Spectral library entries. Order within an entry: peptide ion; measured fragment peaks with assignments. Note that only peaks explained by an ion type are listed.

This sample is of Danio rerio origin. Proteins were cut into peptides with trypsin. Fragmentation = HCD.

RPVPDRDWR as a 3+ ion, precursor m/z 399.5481
m/z=361.199 | relInt=100 | id=y2
m/z=418.723 | relInt=56 | id=b7++
m/z=520.768 | relInt=39 | id=y8++
m/z=175.119 | relInt=37 | id=y1
m/z=393.873 | relInt=36 | id=parent-NH3+++
m/z=316.668 | relInt=31 | id=y4++
m/z=353.230 | relInt=21 | id=b3
m/z=680.338 | relInt=19 | id=internal-PVPDRD
m/z=565.311 | relInt=18 | id=b5
m/z=169.134 | relInt=15 | id=internal-PV-CO
m/z=157.109 | relInt=14 | id=y1-H2O
m/z=410.210 | relInt=13 | id=b7-NH3++
m/z=827.381 | relInt=13 | id=y6-NH3
m/z=422.708 | relInt=12 | id=y6++
m/z=254.162 | relInt=12 | id=b2
m/z=237.135 | relInt=10 | id=b2-NH3
m/z=158.093 | relInt=9 | id=y1-NH3
m/z=503.248 | relInt=8 | id=b8-NH3++
m/z=272.134 | relInt=8 | id=internal-DR
m/z=476.226 | relInt=8 | id=y3
m/z=344.172 | relInt=8 | id=y2-NH3
m/z=730.331 | relInt=7 | id=y5-NH3
m/z=414.195 | relInt=6 | id=y6-NH3++
m/z=484.214 | relInt=5 | id=internal-PDRD
m/z=325.236 | relInt=5 | id=a3
m/z=197.129 | relInt=5 | id=internal-PV
Confidence: almost certain

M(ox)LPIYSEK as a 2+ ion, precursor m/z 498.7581
m/z=233.132 | relInt=100 | id=a2
m/z=736.389 | relInt=68 | id=y6
m/z=526.252 | relInt=29 | id=y4
m/z=363.188 | relInt=16 | id=y3
m/z=183.150 | relInt=15 | id=internal-LP-CO
m/z=211.145 | relInt=14 | id=internal-LP
m/z=147.113 | relInt=12 | id=y1
m/z=368.698 | relInt=10 | id=y6++
m/z=129.103 | relInt=9 | id=y1-H2O
m/z=639.337 | relInt=9 | id=y5
m/z=261.127 | relInt=9 | id=b2
m/z=374.208 | relInt=8 | id=internal-PIY
m/z=590.284 | relInt=6 | id=internal-PIYSE
m/z=466.759 | relInt=6 | id=parent-CH4SO++
m/z=130.087 | relInt=5 | id=y1-NH3
m/z=461.241 | relInt=5 | id=internal-PIYS
m/z=276.156 | relInt=5 | id=y2
m/z=258.145 | relInt=4 | id=y2-H2O
m/z=508.242 | relInt=4 | id=y4-H2O
m/z=136.076 | relInt=3 | id=imm(Y)
m/z=718.378 | relInt=3 | id=y6-H2O
m/z=362.135 | relInt=3 | id=internal-YSE-H2O
m/z=197.129 | relInt=3 | id=b2-CH4SO
m/z=849.469 | relInt=3 | id=y7
m/z=380.146 | relInt=2 | id=internal-YSE
m/z=345.178 | relInt=2 | id=y3-H2O
m/z=251.103 | relInt=1 | id=internal-YS
m/z=217.083 | relInt=1 | id=internal-SE
m/z=294.182 | relInt=1 | id=b3-CH4SO
Confidence: almost certain